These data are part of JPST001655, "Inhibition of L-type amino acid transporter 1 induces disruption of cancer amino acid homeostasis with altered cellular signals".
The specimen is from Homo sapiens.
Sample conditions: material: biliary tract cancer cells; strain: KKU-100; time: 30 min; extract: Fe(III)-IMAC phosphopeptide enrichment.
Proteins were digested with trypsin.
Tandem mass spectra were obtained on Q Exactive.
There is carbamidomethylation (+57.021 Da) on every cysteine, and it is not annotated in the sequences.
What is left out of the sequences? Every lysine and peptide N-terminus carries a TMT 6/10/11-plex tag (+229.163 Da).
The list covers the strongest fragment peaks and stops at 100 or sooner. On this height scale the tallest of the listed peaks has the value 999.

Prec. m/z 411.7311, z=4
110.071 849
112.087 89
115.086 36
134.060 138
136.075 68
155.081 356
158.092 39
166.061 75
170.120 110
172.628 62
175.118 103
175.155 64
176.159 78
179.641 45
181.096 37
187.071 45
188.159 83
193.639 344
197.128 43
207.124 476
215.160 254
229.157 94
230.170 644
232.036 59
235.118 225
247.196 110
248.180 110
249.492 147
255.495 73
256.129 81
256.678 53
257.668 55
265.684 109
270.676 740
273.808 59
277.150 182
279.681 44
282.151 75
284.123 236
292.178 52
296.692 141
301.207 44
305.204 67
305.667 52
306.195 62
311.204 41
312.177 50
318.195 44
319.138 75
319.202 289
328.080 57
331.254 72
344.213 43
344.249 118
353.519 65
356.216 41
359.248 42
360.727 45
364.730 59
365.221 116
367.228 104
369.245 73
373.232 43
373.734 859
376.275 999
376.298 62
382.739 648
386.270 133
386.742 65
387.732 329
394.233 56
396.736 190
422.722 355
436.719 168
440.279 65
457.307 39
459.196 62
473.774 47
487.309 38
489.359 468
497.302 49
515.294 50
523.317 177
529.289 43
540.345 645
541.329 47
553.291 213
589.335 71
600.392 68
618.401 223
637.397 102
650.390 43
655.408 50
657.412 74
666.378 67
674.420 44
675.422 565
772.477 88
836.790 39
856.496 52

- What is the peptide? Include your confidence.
  RAT[+79.9663]PHPGELK
Certainty: secure, 99%
Alternative assignments: none

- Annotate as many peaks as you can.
    376.275 y1
  110.071 immonium H
  270.676 b3-H3PO4++
  540.345 b3-H3PO4
  230.170 tag ion
  675.422 y4
  207.124 PH-CO internal
  489.359 y2
  155.081 PG internal
  193.639 b1++
  387.732 b5-H3PO4++
  319.202 b4-H3PO4++
  284.123 PGE internal
  235.118 PH internal
  618.401 y3
  436.719 b5++
  386.270 b1
  637.397 b4-H3PO4
  229.157 b2++
  112.087 immonium R-NH3
  772.477 y5
  657.412 y4-H2O
  600.392 y3-H2O
  386.742 y5++
  440.279 b2-NH3
  187.071 GE internal
  529.289 b8-H3PO4++
  359.248 y1-NH3
  457.307 b2